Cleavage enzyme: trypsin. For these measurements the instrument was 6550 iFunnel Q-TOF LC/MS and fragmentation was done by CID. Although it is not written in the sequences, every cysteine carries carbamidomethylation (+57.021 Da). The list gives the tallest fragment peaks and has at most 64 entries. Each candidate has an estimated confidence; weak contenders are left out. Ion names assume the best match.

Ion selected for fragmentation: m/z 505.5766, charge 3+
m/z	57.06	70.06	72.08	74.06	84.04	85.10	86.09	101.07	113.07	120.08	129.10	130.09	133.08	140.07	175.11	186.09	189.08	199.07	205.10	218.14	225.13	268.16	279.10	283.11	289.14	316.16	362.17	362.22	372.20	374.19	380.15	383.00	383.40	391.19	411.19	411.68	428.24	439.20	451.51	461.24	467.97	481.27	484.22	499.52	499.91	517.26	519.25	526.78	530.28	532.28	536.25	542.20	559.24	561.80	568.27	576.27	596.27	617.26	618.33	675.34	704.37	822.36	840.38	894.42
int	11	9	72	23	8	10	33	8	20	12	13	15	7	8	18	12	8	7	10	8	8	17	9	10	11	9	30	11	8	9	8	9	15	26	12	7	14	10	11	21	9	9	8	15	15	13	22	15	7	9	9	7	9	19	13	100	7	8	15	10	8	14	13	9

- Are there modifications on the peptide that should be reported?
  Negative.

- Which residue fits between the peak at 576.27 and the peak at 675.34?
  Gap: 99.07 | Match: valine (V) | Residue mass: 99.07

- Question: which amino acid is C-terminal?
  R (arginine).

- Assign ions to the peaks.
  576.27 y5; 72.08 immonium V; 362.17 b3; 391.19 y3; 519.25 y4; 461.24 b4; 822.36 b7-H2O; 568.27 y10-H2O(2+); 840.38 b7; 120.08 immonium F; 675.34 y6; 559.24 y5-NH3; 380.15 internal-YDT; 101.07 immonium Q

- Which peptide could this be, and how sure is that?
  FDVVYDTVGQSER (confidence 0.99)

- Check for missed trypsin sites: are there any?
  Zero.

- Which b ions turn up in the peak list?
  b3, b4 and b7.